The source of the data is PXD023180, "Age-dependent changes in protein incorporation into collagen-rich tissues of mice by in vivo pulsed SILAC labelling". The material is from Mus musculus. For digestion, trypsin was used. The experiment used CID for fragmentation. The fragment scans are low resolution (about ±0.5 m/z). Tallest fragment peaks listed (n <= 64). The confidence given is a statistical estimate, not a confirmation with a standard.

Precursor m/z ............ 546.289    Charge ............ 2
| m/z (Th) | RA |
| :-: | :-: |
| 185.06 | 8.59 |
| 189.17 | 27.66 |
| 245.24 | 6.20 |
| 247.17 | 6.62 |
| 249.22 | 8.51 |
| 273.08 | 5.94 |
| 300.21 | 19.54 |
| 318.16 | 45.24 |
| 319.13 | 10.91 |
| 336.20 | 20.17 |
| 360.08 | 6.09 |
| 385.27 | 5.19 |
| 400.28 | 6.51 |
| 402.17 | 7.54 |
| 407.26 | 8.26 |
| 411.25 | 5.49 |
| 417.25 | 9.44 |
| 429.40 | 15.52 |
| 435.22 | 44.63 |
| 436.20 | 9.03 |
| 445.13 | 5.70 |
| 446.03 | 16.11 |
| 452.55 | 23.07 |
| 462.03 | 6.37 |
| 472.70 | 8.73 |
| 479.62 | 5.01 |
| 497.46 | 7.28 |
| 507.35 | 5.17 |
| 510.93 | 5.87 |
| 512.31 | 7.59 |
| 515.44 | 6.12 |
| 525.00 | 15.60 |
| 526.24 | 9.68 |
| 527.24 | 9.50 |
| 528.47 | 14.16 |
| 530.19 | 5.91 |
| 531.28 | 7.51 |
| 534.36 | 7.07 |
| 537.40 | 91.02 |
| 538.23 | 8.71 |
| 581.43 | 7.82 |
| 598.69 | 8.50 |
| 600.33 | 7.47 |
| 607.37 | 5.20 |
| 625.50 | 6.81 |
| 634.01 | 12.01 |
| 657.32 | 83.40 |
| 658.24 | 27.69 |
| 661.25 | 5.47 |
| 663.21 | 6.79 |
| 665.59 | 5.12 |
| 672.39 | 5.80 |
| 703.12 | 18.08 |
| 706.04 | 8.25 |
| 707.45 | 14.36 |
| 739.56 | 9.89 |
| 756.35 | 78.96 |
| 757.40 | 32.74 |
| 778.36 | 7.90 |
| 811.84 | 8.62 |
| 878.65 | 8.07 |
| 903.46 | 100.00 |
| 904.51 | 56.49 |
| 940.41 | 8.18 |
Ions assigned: 189.17 = b2 | 300.21 = y2 | 318.16 = b3-H2O | 336.20 = b3 | 407.26 = a4 | 411.25 = y3-H2O | 417.25 = b4-H2O | 435.22 = b4 | 436.20 = b4 isotope | 537.40 = precursor-H2O++ | 657.32 = y5 | 658.24 = y5 isotope | 663.21 = b6 | 756.35 = y6 | 757.40 = y6 isotope | 903.46 = y7 | 904.51 = y7 isotope
ID: STFVLDEFK[Label:13C(6)]
Match probability: 0.99
Close rivals: none
Modified residues: a heavy SILAC label on K9; Explained intensity: 62%; Cleavages seen: 5 of 8; Protein's organism: Mus musculus; Observed mass: 1090.563 Da